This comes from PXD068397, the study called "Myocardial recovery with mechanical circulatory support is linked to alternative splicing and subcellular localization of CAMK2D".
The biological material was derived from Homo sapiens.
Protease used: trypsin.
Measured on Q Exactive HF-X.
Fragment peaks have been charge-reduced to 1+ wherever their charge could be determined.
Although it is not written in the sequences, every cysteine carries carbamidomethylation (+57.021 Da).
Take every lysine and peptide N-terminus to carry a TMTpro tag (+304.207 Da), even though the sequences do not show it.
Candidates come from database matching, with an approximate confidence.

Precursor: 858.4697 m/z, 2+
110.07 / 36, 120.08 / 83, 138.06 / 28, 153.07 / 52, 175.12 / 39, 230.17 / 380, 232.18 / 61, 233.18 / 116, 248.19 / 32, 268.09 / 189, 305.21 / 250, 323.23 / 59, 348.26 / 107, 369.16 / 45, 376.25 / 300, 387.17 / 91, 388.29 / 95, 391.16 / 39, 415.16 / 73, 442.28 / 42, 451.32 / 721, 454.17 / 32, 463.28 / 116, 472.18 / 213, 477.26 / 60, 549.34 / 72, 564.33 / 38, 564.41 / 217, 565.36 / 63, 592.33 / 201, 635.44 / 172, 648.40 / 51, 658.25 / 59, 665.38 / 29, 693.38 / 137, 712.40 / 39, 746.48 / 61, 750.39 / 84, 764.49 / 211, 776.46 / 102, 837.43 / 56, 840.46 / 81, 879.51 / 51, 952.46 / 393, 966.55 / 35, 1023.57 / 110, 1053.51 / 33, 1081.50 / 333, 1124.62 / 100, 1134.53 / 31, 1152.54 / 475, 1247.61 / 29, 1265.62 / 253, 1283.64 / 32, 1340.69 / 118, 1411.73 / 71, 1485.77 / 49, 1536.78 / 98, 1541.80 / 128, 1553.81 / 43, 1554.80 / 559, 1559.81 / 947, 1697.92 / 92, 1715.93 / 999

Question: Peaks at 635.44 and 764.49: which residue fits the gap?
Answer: The gap comes to 129.05. The residue that fits is glutamate (E), residue mass 129.04.

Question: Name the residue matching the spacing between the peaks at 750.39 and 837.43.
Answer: The gap is 87.04, which matches serine (S), residue mass 87.03.

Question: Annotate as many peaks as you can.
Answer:
m/z 451.32: y1
m/z 564.41: y2
m/z 635.44: y3
m/z 764.49: y4
m/z 879.51: y5
m/z 966.55: y6
m/z 1023.57: y7
m/z 1124.62: y8
m/z 1340.69: y10
m/z 376.25: b1
m/z 463.28: b2
m/z 592.33: b3
m/z 693.38: b4
m/z 750.39: b5
m/z 837.43: b6
m/z 952.46: b7
m/z 1081.50: b8
m/z 1152.54: b9
m/z 1265.62: b10
m/z 746.48: y4-H2O
m/z 1134.53: b9-H2O
m/z 1247.61: b10-H2O
m/z 348.26: a1
m/z 564.33: a3
m/z 665.38: a4
m/z 1053.51: a8
m/z 1715.93: parent
m/z 305.21: whole tag

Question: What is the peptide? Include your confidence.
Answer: ASETGSDEAIK
Certainty: confident
Other candidates: none close

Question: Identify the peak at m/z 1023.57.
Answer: Peak at m/z 1023.57, assigned y7: the last 7 residues (GSDEAIK), charge 1+.

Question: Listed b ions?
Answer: b1, b2, b3, b4, b5, b6, b7, b8, b9 and b10.